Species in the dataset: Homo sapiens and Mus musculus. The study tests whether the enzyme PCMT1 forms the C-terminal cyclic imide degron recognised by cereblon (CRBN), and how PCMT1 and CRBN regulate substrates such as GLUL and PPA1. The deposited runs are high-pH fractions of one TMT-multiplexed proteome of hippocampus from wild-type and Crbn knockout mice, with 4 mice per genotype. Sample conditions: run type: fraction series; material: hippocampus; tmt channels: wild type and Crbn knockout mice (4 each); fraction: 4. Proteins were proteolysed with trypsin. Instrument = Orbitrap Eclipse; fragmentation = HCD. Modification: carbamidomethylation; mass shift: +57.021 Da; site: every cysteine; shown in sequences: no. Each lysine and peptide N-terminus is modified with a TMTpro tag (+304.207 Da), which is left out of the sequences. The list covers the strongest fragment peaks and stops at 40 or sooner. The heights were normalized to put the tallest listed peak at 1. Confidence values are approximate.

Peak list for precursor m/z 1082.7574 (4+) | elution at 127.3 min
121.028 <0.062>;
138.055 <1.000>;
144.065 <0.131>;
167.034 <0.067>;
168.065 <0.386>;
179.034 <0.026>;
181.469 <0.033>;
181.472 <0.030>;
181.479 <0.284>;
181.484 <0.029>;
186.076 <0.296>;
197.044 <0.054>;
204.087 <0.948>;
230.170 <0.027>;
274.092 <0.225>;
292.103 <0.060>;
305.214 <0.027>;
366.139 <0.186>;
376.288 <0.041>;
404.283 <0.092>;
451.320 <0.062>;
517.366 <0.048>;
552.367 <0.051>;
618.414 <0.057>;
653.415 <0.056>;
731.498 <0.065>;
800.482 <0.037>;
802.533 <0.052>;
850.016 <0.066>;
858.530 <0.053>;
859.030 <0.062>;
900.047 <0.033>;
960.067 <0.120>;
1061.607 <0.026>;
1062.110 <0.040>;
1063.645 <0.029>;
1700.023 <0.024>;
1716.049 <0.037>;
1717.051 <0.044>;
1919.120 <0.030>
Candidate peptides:
  VLTLAN(HexNAc6Hex5NeuAc2)FTTK picked at isotope +1 (prob. 90%)
Modifications: an N-glycan of composition HexNAc6Hex5NeuAc2 on N6
Chemical formula: C167[13C]14H298N22[15N]4O92
Monoisotopic mass: 4325.9790 Da
Intensity explained: 85%
Bond coverage: 9 of 9
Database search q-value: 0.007
Residues the ladder does not order: none
Fragment assignments: oxonium HexNAc fragment at 138.06 | oxonium HexNAc fragment at 144.07 | oxonium HexNAc-2H2O at 168.07 | oxonium HexNAc-H2O at 186.08 | oxonium HexNAc at 204.09 | oxonium NeuAc-H2O at 274.09 | oxonium NeuAc at 292.10 | whole tag at 305.21 | oxonium HexHexNAc at 366.14 | a1 at 376.29 | b1 at 404.28 | y1 at 451.32 | b2 at 517.37 | y2 at 552.37 | b3 at 618.41 | y3 at 653.42 | b4 at 731.50 | y4 at 800.48 | b5 at 802.53 | Y0 2+ at 858.53 | Y0 2+ iso1 at 859.03 | Y1 2+ at 960.07 | Y2 2+ at 1061.61 | Y2 2+ iso1 at 1062.11 | b7 at 1063.65 | Y0 at 1716.05 | Y0 iso1 at 1717.05 | Y1 at 1919.12